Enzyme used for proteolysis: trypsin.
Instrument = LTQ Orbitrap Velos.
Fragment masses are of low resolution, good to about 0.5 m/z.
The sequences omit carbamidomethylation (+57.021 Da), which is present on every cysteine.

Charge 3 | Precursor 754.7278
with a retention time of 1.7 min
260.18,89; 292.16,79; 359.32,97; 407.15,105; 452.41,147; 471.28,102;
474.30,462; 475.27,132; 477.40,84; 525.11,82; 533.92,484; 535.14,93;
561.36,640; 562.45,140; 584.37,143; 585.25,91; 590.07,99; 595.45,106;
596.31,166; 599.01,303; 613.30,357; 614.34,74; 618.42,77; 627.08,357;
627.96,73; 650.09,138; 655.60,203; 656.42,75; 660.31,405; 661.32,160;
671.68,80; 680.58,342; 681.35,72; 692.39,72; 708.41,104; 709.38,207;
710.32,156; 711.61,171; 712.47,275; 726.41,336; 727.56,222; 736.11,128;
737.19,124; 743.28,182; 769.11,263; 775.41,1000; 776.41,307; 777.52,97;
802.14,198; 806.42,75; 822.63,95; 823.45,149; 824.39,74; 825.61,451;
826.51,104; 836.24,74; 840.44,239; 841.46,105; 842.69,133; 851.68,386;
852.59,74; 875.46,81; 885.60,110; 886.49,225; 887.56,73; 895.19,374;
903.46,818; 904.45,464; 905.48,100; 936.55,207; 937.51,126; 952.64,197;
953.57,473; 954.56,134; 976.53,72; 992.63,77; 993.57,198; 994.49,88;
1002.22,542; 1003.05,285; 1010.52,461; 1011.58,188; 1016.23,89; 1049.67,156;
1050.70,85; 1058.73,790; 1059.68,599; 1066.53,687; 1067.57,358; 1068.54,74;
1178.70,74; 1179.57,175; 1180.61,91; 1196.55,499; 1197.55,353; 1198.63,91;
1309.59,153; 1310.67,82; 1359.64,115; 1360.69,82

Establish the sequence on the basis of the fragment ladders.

The precursor at m/z 754.7278, charge 3+, has a neutral mass of 2261.162 Da.

y fragments, read from the C-terminus, starting with one water and one proton (19.018):
y2 260.18: +241.16 = a gap that may be K/Q + L/I (this step gives no order)
y3 359.32: +99.14 = V
y4 474.30: +114.98 = D
y5 561.36: +87.06 = S
y6 660.31: +98.95 = V
y7 775.41: +115.10 = D
y8 903.46: +128.05 = K/Q
y9 1066.53: +163.07 = Y
y11 1309.59: +243.06 = a gap that may be D + K/Q, or E + N, or G + W, or R + S (this step gives no order)
From the final y ion to the full peptide (MH+): 952.58 = residues not identified by this step

b ladder as read from the N-terminus, with a proton (1.007) as the base:
b? 613.30: +612.29 = residues not identified by this step
b? 726.41: +113.11 = L/I
b? 840.44: +114.03 = N
b? 953.57: +113.13 = L/I
b? 1010.52: +56.95 = G
b? 1196.55: +186.03 = W
b? 1359.64: +163.09 = Y

Sequence with mass gaps: {612.29}LNLGWY(K/Q)DVSDV{241.16}. Mass does not tell L from I, so L stands for either.

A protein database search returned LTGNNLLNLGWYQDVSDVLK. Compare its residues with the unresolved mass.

LTGNNL weighs 612.323, for the gap of 612.29.
LK weighs 241.179, for the gap of 241.16.
Total: 2261.169 Da calculated, 2261.162 Da from the precursor.

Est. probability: 99%
Peaks accounted for:
| m/z | ion |
|---|---|
| 775.41 | y7 |
| 903.46 | y8 |
| 1058.73 | b19^2+ |
| 1066.53 | y9 |
| 561.36 | y5 |
| 1002.22 | b18^2+ |
| 1196.55 | b11 |
| 533.92 | y9^2+ |
| 953.57 | b9 |
| 904.45 | y8 isotope |
| 474.30 | y4 |
| 1010.52 | b10 |
| 825.61 | y14^2+ |
| 660.31 | y6 |
| 851.68 | b15^2+ |
| 895.19 | b16^2+ |
| 1067.57 | y9 isotope |
| 627.08 | y10^2+ |
| 613.30 | b6 |
| 1197.55 | b11 isotope |
| 680.58 | b12^2+ |
| 726.41 | b7 |
| 776.41 | y7 isotope |
| 599.01 | b11^2+ |
| 769.11 | y13^2+ |
| 840.44 | b8 |
| 709.38 | b7-NH3 |
| 936.55 | b9-NH3 |
| 655.60 | y11^2+ |
| 802.14 | b14^2+ |
| 952.64 | b17^2+ |
| 1011.58 | b10 isotope |
| 596.31 | b6-NH3 |
| 661.32 | y6 isotope |
| 1049.67 | b19-H2O^2+ |
| 1309.59 | y11 |
| 823.45 | b8-NH3 |
| 452.41 | y8^2+ |
| 562.45 | y5 isotope |
| 954.56 | b9 isotope |
| 475.27 | y4 isotope |
| 937.51 | b9-NH3 isotope |
| 1359.64 | b12 |
| 841.46 | b8 isotope |
| 708.41 | b7-H2O |
| 359.32 | y3 |
| 260.18 | y2 |
| 1310.67 | y11 isotope |
| 1360.69 | b12 isotope |
| 992.63 | b10-H2O |
| 614.34 | b6 isotope |
| 824.39 | b8-NH3 isotope |
| 1178.70 | b11-H2O |